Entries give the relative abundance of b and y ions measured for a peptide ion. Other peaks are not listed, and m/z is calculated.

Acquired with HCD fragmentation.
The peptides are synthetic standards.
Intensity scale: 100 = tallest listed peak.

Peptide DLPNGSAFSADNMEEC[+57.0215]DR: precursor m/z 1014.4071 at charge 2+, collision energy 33
175.12 : 43 [y1] | 229.12 : 6 [b2] | 290.15 : 9 [y2] | 450.18 : 22 [y3]
497.24 : 7 [b5] | 579.22 : 28 [y4] | 584.27 : 5 [b6] | 708.26 : 21 [y5]
839.30 : 17 [y6] | 900.35 : 85 [y16++] | 953.35 : 45 [y7] | 1068.37 : 45 [y8]
1139.41 : 49 [y9] | 1226.44 : 100 [y10] | 1373.51 : 85 [y11] | 1444.55 : 52 [y12]
1531.58 : 21 [y13] | 1588.60 : 35 [y14] | 1702.64 : 12 [y15] | 1799.70 : 6 [y16]

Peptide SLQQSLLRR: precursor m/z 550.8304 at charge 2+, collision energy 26
175.12 : 100 [y1] | 201.12 : 65 [b2] | 329.18 : 7 [b3] | 386.74 : 10 [y6++]
450.77 : 37 [y7++] | 457.24 : 6 [b4] | 544.27 : 8 [b5] | 644.42 : 10 [y5]
772.48 : 10 [y6] | 926.54 : 70 [b8]

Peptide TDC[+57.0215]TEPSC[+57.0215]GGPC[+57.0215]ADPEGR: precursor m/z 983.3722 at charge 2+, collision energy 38
175.12 : 3 [y1] | 217.08 : 12 [b2] | 232.14 : 18 [y2] | 361.18 : 1 [y3]
377.11 : 6 [b3] | 458.24 : 100 [y4] | 573.26 : 6 [y5] | 607.20 : 1 [b5]
644.30 : 3 [y6] | 680.27 : 3 [y13++] | 804.33 : 1 [y7] | 901.38 : 9 [y8]
958.40 : 6 [y9] | 1015.43 : 10 [y10] | 1175.46 : 6 [y11] | 1262.49 : 4 [y12]
1359.54 : 30 [y13] | 1488.58 : 2 [y14]

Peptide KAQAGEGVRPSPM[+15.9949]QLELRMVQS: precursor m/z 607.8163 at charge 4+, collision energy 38
106.05 : 22 [y1] | 200.14 : 8 [b2] | 234.11 : 6 [y2] | 293.15 : 2 [b6++]
328.20 : 8 [b3] | 399.24 : 8 [b4] | 442.56 : 4 [b13+++] | 449.25 : 8 [b9++]
456.26 : 3 [b5] | 497.78 : 2 [b10++] | 541.29 : 100 [b11++] | 585.30 : 5 [b6]
589.82 : 4 [b12++] | 620.32 : 6 [y5] | 655.68 : 14 [b18+++] | 663.34 : 32 [b13++]
699.36 : 7 [b19+++] | 727.36 : 21 [b14++] | 732.39 : 5 [b20+++] | 733.40 : 16 [y6]
741.39 : 4 [b8] | 775.07 : 2 [b21+++] | 783.91 : 2 [b15++] | 844.43 : 7 [y14++]
848.43 : 3 [b16++] | 862.45 : 32 [y7] | 897.49 : 3 [b9] | 975.53 : 9 [y8]

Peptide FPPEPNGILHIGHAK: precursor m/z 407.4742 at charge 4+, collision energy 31
147.11 : 78 [y1] | 218.15 : 61 [y2] | 245.13 : 80 [b2] | 331.69 : 100 [y6++]
342.18 : 57 [b3] | 355.21 : 11 [y3] | 386.22 : 16 [y11+++] | 388.23 : 82 [y7++]
412.23 : 83 [y4] | 444.77 : 8 [y8++] | 471.22 : 72 [b4] | 473.29 : 49 [y9++]
525.31 : 84 [y5] | 530.31 : 16 [y10++] | 568.28 : 13 [b5] | 578.83 : 12 [y11++]
662.37 : 90 [y6] | 775.46 : 47 [y7]

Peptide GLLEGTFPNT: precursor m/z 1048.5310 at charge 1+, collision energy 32
120.07 : 1 [y1] | 171.11 : 6 [b2] | 234.11 : 12 [y2] | 284.20 : 13 [b3]
331.16 : 100 [y3] | 413.24 : 7 [b4] | 470.26 : 2 [b5] | 478.23 : 33 [y4]
571.31 : 12 [b6] | 636.30 : 1 [y6] | 718.38 : 3 [b7] | 765.34 : 1 [y7]
878.43 : 1 [y8]

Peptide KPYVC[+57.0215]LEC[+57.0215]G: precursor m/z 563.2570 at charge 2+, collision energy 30
226.15 : 11 [b2] | 236.07 : 100 [y2] | 324.66 : 8 [b5++] | 365.11 : 7 [y3]
381.20 : 3 [b6++] | 389.22 : 8 [b3] | 445.73 : 7 [b7++] | 478.20 : 1 [y4]
488.29 : 24 [b4] | 525.74 : 1 [b8++] | 638.23 : 4 [y5] | 648.32 : 27 [b5]
761.40 : 37 [b6] | 890.44 : 89 [b7]

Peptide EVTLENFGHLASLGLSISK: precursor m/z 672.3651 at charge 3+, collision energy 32
147.11 : 9 [y1] | 229.12 : 31 [b2] | 234.14 : 42 [y2] | 330.17 : 9 [b3]
347.23 : 11 [y3] | 434.26 : 27 [y4] | 547.34 : 3 [y5] | 563.33 : 19 [y11++]
591.85 : 11 [y12++] | 604.37 : 35 [y6] | 665.38 : 19 [y13++] | 717.45 : 11 [y7]
722.40 : 57 [y14++] | 786.92 : 100 [y15++] | 804.48 : 36 [y8] | 843.46 : 45 [y16++]
875.52 : 56 [y9] | 893.99 : 76 [y17++] | 988.60 : 35 [y10] | 1125.66 : 14 [y11]
1182.68 : 18 [y12] | 1329.75 : 3 [y13] | 1443.80 : 2 [y14]

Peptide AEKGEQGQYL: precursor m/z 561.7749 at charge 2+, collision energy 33
132.10 : 48 [y1] | 201.09 : 47 [b2] | 295.17 : 100 [y2] | 322.16 : 5 [b6++]
329.18 : 4 [b3] | 350.67 : 13 [b7++] | 386.20 : 5 [b4] | 414.70 : 9 [b8++]
515.25 : 23 [b5] | 643.30 : 31 [b6] | 700.33 : 20 [b7] | 828.38 : 79 [b8]
922.46 : 15 [y8] | 991.45 : 18 [b9]